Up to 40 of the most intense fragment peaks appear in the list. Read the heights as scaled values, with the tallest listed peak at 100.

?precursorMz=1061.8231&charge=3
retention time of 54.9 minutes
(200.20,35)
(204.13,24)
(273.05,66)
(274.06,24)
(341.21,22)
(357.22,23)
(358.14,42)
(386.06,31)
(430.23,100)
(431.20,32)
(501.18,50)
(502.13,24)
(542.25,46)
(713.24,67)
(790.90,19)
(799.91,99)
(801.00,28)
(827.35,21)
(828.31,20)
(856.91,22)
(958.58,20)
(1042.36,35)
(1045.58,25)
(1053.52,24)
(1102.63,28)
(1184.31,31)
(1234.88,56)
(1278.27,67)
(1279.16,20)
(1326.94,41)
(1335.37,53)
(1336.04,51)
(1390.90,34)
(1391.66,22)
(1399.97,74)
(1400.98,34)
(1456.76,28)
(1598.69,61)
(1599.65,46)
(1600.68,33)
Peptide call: ASNLENSTYDLYTIPKDTDSQNPDAPEGK
Reliability: 99%
Chemical formula: C135H207N35O54; Bonds covered: 14 of 28
Peak assignments: y2 at 204.13; b3 at 273.05; y7++ at 357.22; a4 at 358.14; b4 at 386.06; y4 at 430.23; y4 iso1 at 431.20; y5 at 501.18; y7 at 713.24; y15-H2O++ at 790.90; y15++ at 799.91; y8 at 827.35; y10 at 1042.36; y20++ at 1102.63; y21++ at 1184.31; y22++ at 1234.88; y23++ at 1278.27; y24++ at 1335.37; y25++ at 1399.97; y15 at 1598.69; y15 iso1 at 1599.65

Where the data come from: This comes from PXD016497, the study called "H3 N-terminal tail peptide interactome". Organism(s): Xenopus laevis. Experimental condition: material: egg extract; extract: biotinylated H3.3 N-terminal tail peptide pull-down, streptavidin beads. The peptides come from proteins digested with trypsin. MS/MS on Orbitrap Fusion, fragmentation by HCD. Fragment tolerance: 0.5 m/z.